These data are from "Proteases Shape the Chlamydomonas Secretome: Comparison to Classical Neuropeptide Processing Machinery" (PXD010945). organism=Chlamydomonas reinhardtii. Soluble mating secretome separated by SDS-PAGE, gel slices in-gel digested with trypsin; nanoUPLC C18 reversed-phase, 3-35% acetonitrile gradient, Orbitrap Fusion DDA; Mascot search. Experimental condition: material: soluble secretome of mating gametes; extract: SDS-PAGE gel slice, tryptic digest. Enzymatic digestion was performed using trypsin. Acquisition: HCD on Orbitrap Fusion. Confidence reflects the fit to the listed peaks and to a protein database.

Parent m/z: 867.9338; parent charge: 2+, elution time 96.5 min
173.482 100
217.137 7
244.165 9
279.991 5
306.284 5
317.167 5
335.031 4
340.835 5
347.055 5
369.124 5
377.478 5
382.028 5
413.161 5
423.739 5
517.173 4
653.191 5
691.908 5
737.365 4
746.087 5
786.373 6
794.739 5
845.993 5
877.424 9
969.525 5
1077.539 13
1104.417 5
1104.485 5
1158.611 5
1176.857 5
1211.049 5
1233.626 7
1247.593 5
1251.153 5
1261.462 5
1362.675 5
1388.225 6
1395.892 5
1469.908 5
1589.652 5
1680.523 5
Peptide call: MLQEGVSLSTWC[+57.0215]VPK
Confidence in the match: 90%
Modified residues: carbamidomethylation on C12 | Calculated mass: 1733.8481 Da | Error: +2.9 ppm | Share of listed intensity explained: 16% | Cleavages seen: 5 of 14 | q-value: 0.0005 | Protein match: Inositol-1-monophosphatase (CHLRE_02g085900v5, A8I8K4) | Residues: 303-317
What each peak is:
  217.14 a2
  244.17 y2
  877.42 y7
  1077.54 y9
  1233.63 y11
  1362.68 y12